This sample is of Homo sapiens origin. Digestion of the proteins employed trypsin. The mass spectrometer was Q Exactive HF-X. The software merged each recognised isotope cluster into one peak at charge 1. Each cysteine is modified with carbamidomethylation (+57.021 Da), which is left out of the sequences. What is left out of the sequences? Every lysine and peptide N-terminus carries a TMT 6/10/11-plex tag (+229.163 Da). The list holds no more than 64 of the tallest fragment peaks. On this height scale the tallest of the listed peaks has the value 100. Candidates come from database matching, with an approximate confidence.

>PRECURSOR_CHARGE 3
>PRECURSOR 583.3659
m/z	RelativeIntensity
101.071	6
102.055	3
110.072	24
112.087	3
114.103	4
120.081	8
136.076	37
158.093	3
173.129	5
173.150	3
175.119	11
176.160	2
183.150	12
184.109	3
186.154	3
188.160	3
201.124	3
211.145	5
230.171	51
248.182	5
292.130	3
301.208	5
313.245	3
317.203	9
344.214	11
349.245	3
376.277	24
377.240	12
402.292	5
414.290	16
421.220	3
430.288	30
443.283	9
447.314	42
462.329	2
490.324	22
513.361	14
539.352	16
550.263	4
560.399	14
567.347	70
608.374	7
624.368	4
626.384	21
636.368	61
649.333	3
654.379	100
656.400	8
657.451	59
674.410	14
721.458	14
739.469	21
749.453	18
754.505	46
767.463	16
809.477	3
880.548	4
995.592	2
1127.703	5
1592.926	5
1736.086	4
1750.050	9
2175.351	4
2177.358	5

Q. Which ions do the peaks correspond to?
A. y1 +K 376.277; y2 +A 447.314; y3 +I 560.399; y4 +P 657.451; y5 +P 754.505; b1 +S 317.203; b2 +L 430.288; b3 +H 567.347; b4 +S 654.379; b5 +I 767.463; b6 +I 880.548; b4-H2O 636.368; b5-H2O 749.453; a2 402.292; a3 539.352; a4 626.384; a5 739.469; int. SI-CO 173.129; int. PI-CO 183.150; int. SI 201.124; int. PI 211.145; imm H 110.072; tag ion 230.171

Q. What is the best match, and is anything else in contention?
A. SLHSIINPPIAK
Confidence in the match: 0.99
Competing matches: none found

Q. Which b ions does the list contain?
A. b1, b2, b3, b4, b5 and b6.

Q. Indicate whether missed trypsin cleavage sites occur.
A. It has none.